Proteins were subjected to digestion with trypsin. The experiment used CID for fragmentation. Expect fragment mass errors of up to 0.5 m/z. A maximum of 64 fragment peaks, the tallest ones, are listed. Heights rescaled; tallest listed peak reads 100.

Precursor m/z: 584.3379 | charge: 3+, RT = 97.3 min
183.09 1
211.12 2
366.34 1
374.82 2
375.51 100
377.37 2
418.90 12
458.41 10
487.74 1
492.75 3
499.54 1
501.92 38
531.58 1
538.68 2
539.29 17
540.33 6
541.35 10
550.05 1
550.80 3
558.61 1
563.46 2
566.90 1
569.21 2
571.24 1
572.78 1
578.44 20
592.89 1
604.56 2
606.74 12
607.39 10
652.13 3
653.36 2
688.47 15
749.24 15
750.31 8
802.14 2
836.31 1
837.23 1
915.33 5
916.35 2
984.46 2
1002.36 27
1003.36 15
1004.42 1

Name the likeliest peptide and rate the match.
#1 [TMT6plex]-QSLDELSPIYK[TMT6plex] (prob. 0.99)

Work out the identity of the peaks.
y2+ at 539.29, y3+ at 652.13, y4+ at 749.24, y4++ at 375.51, y5++ at 418.90, b6+ at 915.33, b6++ at 458.41, b7+ at 1002.36, b7++ at 501.92, b9++ at 606.74, b7-H2O++ at 492.75, b8-H2O++ at 541.35, b10++ or y10-H2O++ at 688.47, precursor-H2O+++ at 578.44, y2+ isotope at 540.33, y4+ isotope at 750.31, b6+ isotope at 916.35, b7+ isotope at 1003.36

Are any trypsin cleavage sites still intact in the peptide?
No, none.

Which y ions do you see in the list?
y2, y3, y4 and y5.

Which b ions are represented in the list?
b6, b7 and b9.